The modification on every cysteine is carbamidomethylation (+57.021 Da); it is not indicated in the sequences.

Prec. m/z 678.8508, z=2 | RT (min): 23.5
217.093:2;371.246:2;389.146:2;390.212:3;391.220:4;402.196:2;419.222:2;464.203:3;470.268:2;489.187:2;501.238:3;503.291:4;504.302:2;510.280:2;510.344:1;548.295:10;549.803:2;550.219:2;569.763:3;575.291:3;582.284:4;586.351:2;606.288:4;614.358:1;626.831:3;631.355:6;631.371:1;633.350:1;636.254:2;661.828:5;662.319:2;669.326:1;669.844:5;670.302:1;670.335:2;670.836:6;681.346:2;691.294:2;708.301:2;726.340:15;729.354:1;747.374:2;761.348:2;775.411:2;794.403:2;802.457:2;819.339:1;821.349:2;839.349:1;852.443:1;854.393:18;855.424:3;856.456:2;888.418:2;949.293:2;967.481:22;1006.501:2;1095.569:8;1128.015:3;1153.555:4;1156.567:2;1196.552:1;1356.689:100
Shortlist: {"NFKIQGSYNTGK": "99%"}
Mods: none
Formula: C60H93N17O19
Backbone bonds with an ion: 8 of 11
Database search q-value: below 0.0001
Observed mass: 1355.687 Da
Residues whose order the peaks leave open: N1-F2, N9-T10, G11-K12
Labelled peaks:
  390.212 b3
  402.196 y4-NH3
  419.222 y4
  503.291 b4
  548.295 y10++
  582.284 y5
  631.355 b5
  669.326 y6
  669.844 precursor-H2O++
  670.335 precursor-NH3++
  726.340 y7
  775.411 b7
  854.393 y8
  967.481 y9
  1095.569 y10
  1153.555 b10
  1356.689 precursor

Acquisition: The sample is from Flavobacterium johnsoniae. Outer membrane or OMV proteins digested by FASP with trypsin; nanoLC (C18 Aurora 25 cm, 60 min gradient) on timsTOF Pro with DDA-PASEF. Recorded for this sample: medium: CYE medium. The digest was prepared with trypsin. Spectrometer: timsTOF Pro.